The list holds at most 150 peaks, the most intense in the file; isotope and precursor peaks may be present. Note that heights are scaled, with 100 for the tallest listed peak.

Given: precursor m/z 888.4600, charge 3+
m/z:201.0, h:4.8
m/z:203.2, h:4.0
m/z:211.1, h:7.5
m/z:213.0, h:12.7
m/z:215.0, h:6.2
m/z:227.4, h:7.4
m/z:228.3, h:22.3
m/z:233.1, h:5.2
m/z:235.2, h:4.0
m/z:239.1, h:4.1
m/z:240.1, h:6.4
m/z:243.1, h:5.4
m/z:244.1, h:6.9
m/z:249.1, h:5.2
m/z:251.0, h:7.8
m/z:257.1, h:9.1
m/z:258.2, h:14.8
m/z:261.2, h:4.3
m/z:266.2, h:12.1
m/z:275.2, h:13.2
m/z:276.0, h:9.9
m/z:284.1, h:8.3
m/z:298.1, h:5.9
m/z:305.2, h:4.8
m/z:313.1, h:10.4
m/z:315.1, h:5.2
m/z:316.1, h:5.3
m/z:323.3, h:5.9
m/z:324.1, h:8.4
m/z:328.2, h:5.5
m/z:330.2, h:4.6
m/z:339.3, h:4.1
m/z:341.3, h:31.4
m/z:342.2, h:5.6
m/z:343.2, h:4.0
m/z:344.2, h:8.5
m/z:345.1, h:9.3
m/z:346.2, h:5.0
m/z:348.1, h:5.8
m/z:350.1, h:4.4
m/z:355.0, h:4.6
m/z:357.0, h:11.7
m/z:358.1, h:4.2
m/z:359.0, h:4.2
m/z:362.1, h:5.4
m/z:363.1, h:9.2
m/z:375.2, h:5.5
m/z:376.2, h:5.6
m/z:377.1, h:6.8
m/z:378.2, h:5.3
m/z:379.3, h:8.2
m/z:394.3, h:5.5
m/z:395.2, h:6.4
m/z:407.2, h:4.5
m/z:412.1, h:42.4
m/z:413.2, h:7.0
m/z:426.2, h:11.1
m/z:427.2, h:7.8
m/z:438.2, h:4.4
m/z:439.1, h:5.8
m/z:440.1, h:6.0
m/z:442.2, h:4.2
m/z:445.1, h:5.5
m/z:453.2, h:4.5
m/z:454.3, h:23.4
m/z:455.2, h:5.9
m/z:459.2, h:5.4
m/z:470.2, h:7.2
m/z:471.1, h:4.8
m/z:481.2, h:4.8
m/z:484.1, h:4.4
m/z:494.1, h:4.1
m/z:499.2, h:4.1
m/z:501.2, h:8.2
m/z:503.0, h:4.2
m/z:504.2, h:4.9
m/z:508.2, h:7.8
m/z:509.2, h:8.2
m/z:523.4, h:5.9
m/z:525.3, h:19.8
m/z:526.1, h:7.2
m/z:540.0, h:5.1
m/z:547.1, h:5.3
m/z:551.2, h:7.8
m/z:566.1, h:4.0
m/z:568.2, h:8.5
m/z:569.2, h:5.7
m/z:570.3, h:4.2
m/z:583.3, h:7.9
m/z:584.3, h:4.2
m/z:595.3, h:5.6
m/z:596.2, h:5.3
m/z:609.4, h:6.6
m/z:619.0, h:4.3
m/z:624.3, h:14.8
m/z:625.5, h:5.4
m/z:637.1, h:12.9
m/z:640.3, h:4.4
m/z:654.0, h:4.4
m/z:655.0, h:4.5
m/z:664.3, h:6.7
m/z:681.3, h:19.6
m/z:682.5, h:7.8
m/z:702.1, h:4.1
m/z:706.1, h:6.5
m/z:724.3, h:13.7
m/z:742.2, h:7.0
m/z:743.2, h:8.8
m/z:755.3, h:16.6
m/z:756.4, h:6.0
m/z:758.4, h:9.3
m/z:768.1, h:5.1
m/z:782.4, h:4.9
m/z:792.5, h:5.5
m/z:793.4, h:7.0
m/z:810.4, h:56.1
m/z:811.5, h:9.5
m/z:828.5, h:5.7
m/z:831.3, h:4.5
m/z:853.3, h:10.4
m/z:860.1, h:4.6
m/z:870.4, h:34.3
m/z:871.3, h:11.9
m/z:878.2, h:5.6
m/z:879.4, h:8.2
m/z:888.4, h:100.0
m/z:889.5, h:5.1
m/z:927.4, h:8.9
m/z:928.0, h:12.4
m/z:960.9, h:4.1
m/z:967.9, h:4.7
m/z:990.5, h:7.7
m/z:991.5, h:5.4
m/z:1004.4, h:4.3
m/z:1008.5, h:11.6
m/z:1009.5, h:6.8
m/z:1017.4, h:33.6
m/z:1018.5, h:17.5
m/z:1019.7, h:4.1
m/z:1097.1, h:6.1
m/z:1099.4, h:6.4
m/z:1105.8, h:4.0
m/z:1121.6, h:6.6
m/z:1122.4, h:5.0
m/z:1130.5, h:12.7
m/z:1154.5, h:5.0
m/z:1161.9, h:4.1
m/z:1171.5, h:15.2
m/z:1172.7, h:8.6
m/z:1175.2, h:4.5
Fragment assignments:
y3 +HQK: 412.1
y4 +I: 525.3
y5 +V: 624.3
y6 +M: 755.3
y7 +D: 870.4
y8 +F: 1017.4
y9 +L: 1130.5
y13^2: 828.5
y15^2 +PT: 927.4
y19^2: 1161.9
b4: 454.3
b6 +NL: 681.3
b7 +E: 810.4
b9 +PT: 1008.5
b10 +Y: 1171.5
y2-H2O: 257.1
y4-NH3: 508.2
b2-NH3: 211.1
b6-NH3: 664.3
b7-H2O: 792.5
b7-NH3: 793.4
b9-H2O: 990.5
b6^2 or b3: 341.3
y3 13C: 413.2
b4 13C: 455.2
y4 13C: 526.1
y5 13C: 625.5
b6 13C: 682.5
y6 13C: 756.4
b7 13C: 811.5
y7 13C: 871.3
b9 13C: 1009.5
y8 13C: 1018.5
b10 13C: 1172.7
Peptide call: KVIINLEPTYC[+57.0215]DSLFDMVIHQK 99%
Monoisotopic mass: 2662.3499 Da | Precursor mass error: +3.1 ppm | Share of listed intensity explained: 37% | Bond coverage: 13 of 21

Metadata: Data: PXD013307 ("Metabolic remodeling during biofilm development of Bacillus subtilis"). Derived from Bacillus subtilis subsp. subtilis NCIB 3610 = ATCC 6051 = DSM 10. The sample: strain: NCIB 3610; material: pellicle biofilm cells; time: 32 h. Digestion protease: trypsin. Fragment ions were generated by HCD. The fragment scans are low resolution (about ±0.5 m/z).